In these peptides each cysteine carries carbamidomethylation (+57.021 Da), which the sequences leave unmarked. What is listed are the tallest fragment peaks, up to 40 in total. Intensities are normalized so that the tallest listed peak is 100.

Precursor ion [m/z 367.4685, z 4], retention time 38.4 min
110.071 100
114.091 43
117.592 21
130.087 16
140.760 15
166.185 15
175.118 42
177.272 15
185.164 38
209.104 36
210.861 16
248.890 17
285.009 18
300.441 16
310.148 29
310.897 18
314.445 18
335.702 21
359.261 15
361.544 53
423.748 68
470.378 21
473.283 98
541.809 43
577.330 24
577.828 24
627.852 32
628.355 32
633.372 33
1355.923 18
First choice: VITAHVGRPFTIR
Certainty: near certain, 99%
Modifications: none; Matched intensity: 68%; Bonds covered: 7 of 12; Precursor neutral mass: 1465.845 Da; Residues the ladder does not order: V1-I2, G7-R8, P9-I12
What each peak is:
110.071 100 H immonium
114.091 43 none
117.592 21 none
130.087 16 none
140.760 15 none
166.185 15 none
175.118 42 y1
177.272 15 none
185.164 38 a2
209.104 36 internal AH
210.861 16 none
248.890 17 none
285.009 18 none
300.441 16 none
310.148 29 internal TAH
310.897 18 none
314.445 18 none
335.702 21 none
359.261 15 none
361.544 53 y9+++
423.748 68 y7++
470.378 21 none
473.283 98 y8++
541.809 43 y9++
577.330 24 y10++
577.828 24 y10++ iso1
627.852 32 y11++
628.355 32 y11++ iso1
633.372 33 y5
1355.923 18 none

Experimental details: Source organism: Nitrospira moscoviensis. Sample details: run type: fraction series; strain: M-1; genome: NZ_CP011801.1; material: cells; medium: NOB mineral salts medium with nitrite; setting: membrane bioreactor, steady state; extract: soluble protein fraction, high pH reversed-phase fractionated; fraction: high pH fraction 7. Proteolysis: trypsin. The instrument in this experiment was Q Exactive.